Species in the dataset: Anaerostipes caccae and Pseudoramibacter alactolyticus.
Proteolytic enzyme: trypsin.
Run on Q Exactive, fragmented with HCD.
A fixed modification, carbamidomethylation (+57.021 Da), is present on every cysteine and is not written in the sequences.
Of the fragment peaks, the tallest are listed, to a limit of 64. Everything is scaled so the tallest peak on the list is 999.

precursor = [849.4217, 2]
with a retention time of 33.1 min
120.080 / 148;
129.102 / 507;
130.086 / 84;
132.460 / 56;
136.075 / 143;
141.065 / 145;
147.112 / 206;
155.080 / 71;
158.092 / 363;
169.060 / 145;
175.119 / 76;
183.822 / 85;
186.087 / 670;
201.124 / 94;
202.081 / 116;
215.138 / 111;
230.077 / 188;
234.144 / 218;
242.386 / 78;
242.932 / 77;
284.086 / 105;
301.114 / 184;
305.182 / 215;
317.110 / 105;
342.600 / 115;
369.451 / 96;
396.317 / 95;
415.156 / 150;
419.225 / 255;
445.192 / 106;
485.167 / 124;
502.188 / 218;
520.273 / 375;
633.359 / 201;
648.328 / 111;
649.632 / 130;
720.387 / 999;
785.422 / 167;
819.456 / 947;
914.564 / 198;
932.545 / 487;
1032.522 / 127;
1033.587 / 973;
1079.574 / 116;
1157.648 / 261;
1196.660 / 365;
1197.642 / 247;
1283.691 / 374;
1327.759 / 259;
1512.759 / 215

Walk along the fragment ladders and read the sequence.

From precursor m/z 849.4217 and charge 2+, the neutral mass comes to 1696.829 Da.

y series read C-terminus first; origin at water plus a proton (19.018):
y1 147.112: +128.094 = K
y2 234.144: +87.032 = S
y3 305.182: +71.038 = A
y4 419.225: +114.043 = N
y5 520.273: +101.048 = T
y6 633.359: +113.086 = L/I
y7 720.387: +87.028 = S
y8 819.456: +99.069 = V
y9 932.545: +113.089 = L/I
y10 1033.587: +101.042 = T
y11 1196.660: +163.073 = Y
y12 1283.691: +87.031 = S
y14 1512.759: +229.068 = a gap that may be D + N (this step gives no order)
Subtract the last y ion from the whole peptide (MH+): 185.08 = a gap that may be A + N, or G + Q (this step gives no order)

b-ion ladder, read starting at the N-terminus, from a single proton (1.007):
b2 186.087: +185.080 = a gap that may be A + N, or G + Q (this step gives no order)
b3 301.114: +115.027 = D
b4 415.156: +114.042 = N
b5 502.188: +87.032 = S

That gives [gap 185.080]DNSYTLVSLTNASK; these steps do not settle the rest. Any L could be I.

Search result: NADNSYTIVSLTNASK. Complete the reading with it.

185.080 = NA (calculated 185.080)
Peptide mass: 1696.827 Da (calculated).

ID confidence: almost certain
Fragment matches:
147.112 y1+
234.144 y2+
305.182 y3+
419.225 y4+
520.273 y5+
633.359 y6+
720.387 y7+
819.456 y8+
932.545 y9+
1033.587 y10+
1196.660 y11+
1283.691 y12+
1512.759 y14+
186.087 b2+
301.114 b3+
415.156 b4+
502.188 b5+
129.102 y1-H2O+
130.086 y1-NH3+
169.060 b2-NH3+
284.086 b3-NH3+
485.167 b5-NH3+
158.092 a2+
201.124 int(SL)
202.081 int(NS)
215.138 int(TI)
230.077 int(DN)
317.110 int(DNS)
136.075 imm(Y)